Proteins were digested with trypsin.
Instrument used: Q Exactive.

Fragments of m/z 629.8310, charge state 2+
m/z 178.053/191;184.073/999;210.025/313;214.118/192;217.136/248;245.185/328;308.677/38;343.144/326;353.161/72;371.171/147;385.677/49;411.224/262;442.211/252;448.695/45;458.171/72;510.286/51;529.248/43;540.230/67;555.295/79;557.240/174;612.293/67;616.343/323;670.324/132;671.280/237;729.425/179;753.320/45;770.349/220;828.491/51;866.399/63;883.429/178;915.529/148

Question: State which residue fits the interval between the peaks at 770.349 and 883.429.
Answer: The spacing of 113.080 matches leucine or isoleucine (L/I), whose residue mass is 113.084.

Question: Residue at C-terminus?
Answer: L/I = leucine or isoleucine.

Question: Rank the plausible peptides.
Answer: NVDPNMVLMLL
Confidence: 0.99

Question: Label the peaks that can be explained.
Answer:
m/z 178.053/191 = n/a;184.073/999 = n/a;210.025/313 = n/a;214.118/192 = b2;217.136/248 = n/a;245.185/328 = y2;308.677/38 = n/a;343.144/326 = PNM internal;353.161/72 = n/a;371.171/147 = n/a;385.677/49 = n/a;411.224/262 = n/a;442.211/252 = PNMV internal;448.695/45 = n/a;458.171/72 = DPNM internal;510.286/51 = n/a;529.248/43 = n/a;540.230/67 = n/a;555.295/79 = PNMVL internal;557.240/174 = n/a;612.293/67 = n/a;616.343/323 = n/a;670.324/132 = n/a;671.280/237 = b6;729.425/179 = n/a;753.320/45 = b7-NH3;770.349/220 = b7;828.491/51 = n/a;866.399/63 = b8-NH3;883.429/178 = b8;915.529/148 = n/a

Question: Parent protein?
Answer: Heparin cofactor 2 (LOC106603687, A0A1S3RLE8), residues 294 to 304.

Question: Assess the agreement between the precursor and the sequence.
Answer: Against the calculated m/z of 629.8303, the error is +1.1 ppm.

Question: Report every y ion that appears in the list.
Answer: y2.

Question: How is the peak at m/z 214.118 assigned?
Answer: The peak at m/z 214.118 is the ion b2, which here means the first 2 residues (NV), charge 1+.